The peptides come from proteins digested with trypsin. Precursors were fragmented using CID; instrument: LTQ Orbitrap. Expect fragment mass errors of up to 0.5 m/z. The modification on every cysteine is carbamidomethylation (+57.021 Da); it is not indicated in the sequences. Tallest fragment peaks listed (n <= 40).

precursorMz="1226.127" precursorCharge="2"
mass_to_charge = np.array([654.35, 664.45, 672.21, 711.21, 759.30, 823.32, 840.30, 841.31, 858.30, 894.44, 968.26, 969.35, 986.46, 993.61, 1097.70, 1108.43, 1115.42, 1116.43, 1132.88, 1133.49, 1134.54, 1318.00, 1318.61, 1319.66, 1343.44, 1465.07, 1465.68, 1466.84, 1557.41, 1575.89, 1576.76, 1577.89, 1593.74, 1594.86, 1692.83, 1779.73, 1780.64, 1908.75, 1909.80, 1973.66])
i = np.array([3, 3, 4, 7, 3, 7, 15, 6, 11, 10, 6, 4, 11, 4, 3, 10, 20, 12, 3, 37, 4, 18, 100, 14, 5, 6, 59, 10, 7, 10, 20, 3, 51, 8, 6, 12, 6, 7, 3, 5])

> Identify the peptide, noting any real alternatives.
{"SNIEVESVQFPIDVTEADFIAK": "99%"}

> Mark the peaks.
ion	m/z
b6-H2O	654.35
y6	664.45
b6	672.21
b7	759.30
b8-H2O	840.30
b8	858.30
y8	894.44
b9-H2O	968.26
b9	986.46
y9	993.61
y10	1108.43
b10-H2O	1115.42
b10	1133.49
b10 iso1	1134.54
y12	1318.61
y12 iso1	1319.66
b12	1343.44
y13	1465.68
y13 iso1	1466.84
y14-H2O	1575.89
y14-NH3	1576.76
y14-NH3 iso1	1577.89
y14	1593.74
y14 iso1	1594.86
y15	1692.83
y16	1779.73
y16 iso1	1780.64
y17	1908.75
y17 iso1	1909.80
b18	1973.66

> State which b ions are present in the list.
b6, b7, b8, b9, b10, b12 and b18.

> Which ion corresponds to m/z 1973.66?
m/z 1973.66 is labelled b18, which refers to the first 18 residues (SNIEVESVQFPIDVTEAD), charge 1+.